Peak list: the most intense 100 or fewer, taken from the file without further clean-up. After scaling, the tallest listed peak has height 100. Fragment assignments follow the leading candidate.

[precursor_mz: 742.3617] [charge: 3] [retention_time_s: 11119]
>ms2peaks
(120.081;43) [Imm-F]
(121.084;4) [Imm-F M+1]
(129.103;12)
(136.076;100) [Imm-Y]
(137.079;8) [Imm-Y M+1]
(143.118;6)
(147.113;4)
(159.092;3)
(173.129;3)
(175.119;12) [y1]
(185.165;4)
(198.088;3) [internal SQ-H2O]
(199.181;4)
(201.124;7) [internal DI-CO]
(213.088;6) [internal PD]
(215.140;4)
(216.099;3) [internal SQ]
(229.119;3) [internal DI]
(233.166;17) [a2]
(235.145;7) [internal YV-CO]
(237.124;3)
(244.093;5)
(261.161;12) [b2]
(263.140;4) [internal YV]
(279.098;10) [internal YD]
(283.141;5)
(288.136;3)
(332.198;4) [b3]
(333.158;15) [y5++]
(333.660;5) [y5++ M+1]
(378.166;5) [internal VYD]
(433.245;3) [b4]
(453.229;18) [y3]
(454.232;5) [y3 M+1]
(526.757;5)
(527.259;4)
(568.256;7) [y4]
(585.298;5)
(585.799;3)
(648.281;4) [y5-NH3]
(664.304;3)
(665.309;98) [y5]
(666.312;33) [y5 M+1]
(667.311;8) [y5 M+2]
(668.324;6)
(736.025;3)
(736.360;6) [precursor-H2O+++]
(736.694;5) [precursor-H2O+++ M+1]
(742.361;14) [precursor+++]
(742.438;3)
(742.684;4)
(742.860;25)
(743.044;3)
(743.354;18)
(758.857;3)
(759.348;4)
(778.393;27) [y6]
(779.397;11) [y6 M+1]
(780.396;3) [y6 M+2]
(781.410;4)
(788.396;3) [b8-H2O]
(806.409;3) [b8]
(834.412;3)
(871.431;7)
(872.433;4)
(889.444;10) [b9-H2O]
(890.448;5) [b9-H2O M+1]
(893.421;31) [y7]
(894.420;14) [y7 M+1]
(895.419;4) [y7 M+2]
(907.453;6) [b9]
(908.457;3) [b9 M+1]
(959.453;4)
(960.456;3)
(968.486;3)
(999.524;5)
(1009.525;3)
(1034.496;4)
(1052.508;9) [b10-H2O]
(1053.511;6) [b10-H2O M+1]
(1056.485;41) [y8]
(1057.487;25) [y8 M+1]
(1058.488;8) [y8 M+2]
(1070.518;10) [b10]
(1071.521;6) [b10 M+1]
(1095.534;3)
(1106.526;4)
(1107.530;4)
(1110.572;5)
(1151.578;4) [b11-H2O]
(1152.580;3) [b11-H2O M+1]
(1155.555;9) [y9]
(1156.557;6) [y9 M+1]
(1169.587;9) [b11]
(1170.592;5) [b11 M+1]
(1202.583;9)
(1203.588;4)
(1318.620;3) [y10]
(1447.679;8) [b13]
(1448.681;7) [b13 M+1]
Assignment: FLATSQGTTYVYDIPDMFR (99%)
Chemical formula: C102H149N23O31S | Explained intensity: 78% | Backbone bonds with an ion: 13 of 18 | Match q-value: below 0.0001 | Order not fixed by the main ion series: F1-L2, S5-T8, M17-F18

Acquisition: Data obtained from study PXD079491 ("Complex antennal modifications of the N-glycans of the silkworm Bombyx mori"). This one is from Bombyx mori. Conditions of this sample: extract: HILIC glycopeptide enrichment, trypsin in-solution digest. Proteolytic enzyme: trypsin. Recorded with HCD fragmentation (instrument: Q Exactive HF).